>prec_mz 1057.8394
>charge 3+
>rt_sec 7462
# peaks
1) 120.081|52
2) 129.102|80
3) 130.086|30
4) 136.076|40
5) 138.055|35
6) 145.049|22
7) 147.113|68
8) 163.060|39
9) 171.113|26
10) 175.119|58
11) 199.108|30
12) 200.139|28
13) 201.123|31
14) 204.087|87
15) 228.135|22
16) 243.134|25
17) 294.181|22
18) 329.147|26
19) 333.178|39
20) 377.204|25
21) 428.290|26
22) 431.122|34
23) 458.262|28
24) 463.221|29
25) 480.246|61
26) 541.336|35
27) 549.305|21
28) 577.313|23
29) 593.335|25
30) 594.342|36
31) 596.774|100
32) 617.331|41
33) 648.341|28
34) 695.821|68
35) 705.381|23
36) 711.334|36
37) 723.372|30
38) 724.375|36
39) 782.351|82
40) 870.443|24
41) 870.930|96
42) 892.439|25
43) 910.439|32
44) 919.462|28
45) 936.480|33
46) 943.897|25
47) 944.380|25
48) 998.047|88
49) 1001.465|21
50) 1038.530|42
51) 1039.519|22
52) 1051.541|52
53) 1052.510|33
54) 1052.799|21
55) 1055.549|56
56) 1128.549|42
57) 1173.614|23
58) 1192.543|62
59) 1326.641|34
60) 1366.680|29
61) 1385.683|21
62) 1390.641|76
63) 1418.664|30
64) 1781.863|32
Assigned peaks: 120.081 imm(F), 129.102 y1-H2O, 130.086 y1-NH3, 147.113 y1, 377.204 y3, 458.262 b4, 480.246 internal PPPST, 596.774 y10++, 648.341 b12++, 695.821 y12++, 1051.541 b10, 1128.549 y10-CH4SO, 1192.543 y10, 1326.641 y12-CH4SO, 1390.641 y12, 1781.863 b16
Peptide call: KLESPPPSTNPFLEDEPTPEM(+15.99)EELATEK
How sure: fairly confident
Other candidates: none found
Formula: C138H215N31O52S; Error: +3.5 ppm; From protein: Vacuolar protein sorting-associated protein 53 homolog (VPS53, Q5VIR6); Species: Homo sapiens

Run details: Material from Homo sapiens was analysed. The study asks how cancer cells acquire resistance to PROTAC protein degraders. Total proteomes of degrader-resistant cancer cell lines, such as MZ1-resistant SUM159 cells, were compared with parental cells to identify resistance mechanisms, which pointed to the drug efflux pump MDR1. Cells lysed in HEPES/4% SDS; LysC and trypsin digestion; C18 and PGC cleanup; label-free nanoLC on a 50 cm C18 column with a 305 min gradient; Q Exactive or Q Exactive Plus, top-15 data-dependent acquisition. The sample: strain: SUM159; material: cancer cells; resistance: MZ1-resistant; extract: total proteome. The peptides come from proteins digested with trypsin. Fragment ions were generated by HCD.